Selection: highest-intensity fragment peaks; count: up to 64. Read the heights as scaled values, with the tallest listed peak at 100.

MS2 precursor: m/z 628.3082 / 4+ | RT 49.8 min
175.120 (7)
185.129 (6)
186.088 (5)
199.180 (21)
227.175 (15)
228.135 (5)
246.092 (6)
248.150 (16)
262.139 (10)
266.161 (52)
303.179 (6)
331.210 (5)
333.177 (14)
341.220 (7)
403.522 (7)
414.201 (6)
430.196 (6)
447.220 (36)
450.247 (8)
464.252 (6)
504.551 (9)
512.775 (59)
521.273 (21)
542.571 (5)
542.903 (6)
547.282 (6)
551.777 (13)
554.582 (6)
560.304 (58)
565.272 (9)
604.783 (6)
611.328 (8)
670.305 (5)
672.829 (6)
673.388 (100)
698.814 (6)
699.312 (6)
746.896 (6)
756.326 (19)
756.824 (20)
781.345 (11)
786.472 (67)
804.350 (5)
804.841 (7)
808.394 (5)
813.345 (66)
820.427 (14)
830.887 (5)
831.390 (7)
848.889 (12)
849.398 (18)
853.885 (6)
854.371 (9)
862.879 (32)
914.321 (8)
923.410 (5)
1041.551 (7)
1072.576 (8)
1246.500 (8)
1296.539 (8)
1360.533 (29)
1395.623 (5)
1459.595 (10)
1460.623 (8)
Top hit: HKPTFTPHM[Oxidation]DMGDNVIIINADK [likely, 75%]; or HKPTYTPHMDMGDNVIIINADK [unlikely, 10%]; or HKPTFTPHMDM[Oxidation]GDNVIIINADK [unlikely, 10%]
Measured neutral mass: 2509.204 Da
Peak identities, assuming the first: NA internal at 186.088; II-CO internal at 199.180; II internal at 227.175; IN internal at 228.135; b2-H2O at 248.150; y2 at 262.139; b2 at 266.161; y3 at 333.177; IIN internal at 341.220; b10^3+ at 403.522; INAD internal at 414.201; y4-NH3 at 430.196; y4 at 447.220; b13^3+ at 504.551; b14^3+ at 542.571; b14^3+ iso1 at 542.903; y5 at 560.304; b10^2+ at 604.783; b5 at 611.328; b11^2+ at 670.305; y6 at 673.388; b12^2+ at 698.814; b12^2+ iso1 at 699.312; b13^2+ at 756.326; b13^2+ iso1 at 756.824; y7 at 786.472; b14^2+ at 813.345; b15-NH3^2+ at 854.371; b15^2+ at 862.879

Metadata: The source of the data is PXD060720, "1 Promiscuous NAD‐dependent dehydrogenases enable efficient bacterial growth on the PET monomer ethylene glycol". Biological source: Paracoccus denitrificans SD1. Sample conditions: material: cells. Digestion of the proteins employed trypsin. The measurements used Orbitrap Exploris 480 as the mass spectrometer and HCD for fragmentation.